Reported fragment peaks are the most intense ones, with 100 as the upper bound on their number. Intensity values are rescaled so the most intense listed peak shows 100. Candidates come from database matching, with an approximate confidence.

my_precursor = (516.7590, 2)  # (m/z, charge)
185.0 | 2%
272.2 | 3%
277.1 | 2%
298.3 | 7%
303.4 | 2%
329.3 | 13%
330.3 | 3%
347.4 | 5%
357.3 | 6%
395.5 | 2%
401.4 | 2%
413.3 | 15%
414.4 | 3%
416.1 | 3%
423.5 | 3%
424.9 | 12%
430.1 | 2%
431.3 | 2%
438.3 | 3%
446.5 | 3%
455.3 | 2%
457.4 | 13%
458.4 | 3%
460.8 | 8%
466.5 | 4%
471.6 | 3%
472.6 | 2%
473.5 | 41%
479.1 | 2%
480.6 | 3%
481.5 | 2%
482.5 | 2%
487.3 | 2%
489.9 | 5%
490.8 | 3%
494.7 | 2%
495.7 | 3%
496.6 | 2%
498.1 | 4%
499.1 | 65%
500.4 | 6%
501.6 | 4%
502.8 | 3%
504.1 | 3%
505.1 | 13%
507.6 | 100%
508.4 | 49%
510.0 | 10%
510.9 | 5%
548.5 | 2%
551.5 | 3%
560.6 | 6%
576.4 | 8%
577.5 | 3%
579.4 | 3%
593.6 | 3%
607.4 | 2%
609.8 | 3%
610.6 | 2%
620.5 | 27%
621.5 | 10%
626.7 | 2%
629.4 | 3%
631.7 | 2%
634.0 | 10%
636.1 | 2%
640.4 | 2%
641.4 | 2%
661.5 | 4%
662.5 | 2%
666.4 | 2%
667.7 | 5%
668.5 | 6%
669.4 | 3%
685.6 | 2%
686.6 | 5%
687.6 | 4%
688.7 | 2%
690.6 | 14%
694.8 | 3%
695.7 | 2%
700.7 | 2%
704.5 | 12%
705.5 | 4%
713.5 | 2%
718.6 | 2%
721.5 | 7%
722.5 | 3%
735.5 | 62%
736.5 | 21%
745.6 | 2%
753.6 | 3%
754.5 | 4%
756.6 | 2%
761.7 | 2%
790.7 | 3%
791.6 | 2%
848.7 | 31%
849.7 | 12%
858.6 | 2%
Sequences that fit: {"SPIDYQGPR": 0.99}
Modified residues: none
Elemental formula: C45H69N13O15
Monoisotopic mass: 1031.5036 Da
Precursor mass error: -0.2 ppm
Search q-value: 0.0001
Residues whose order the peaks leave open: G7-P8
Explained peaks: {"y3": 329.3, "y4": 457.4, "y5": 620.5, "y6": 735.5, "y7": 848.7, "y7²⁺": 424.9, "y8²⁺": 473.5, "b3": 298.3, "b4": 413.3, "b5": 576.4, "b6": 704.5, "b8": 858.6, "precursor-H2O²⁺": 507.6, "b4+i": 414.4, "y4+i": 458.4, "b5+i": 577.5, "y5+i": 621.5, "b6+i": 705.5, "y6+i": 736.5, "y7+i": 849.7}

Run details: The material is from Selaginella moellendorffii. Co-fractionation mass spectrometry of a native protein extract from the spike moss Selaginella moellendorffii to discover conserved protein complexes. One extract from green tissue was separated by size exclusion chromatography and by a triple-column ion exchange series, and each fraction was analysed by LC-MS/MS. Sample details: run type: fraction series; material: green tissue; extract: native protein extract, size exclusion chromatography; fraction: SEC fraction 20. Protein cleavage by trypsin. MS used: Orbitrap Fusion Lumos. The fragment scans are low resolution (about ±0.5 m/z).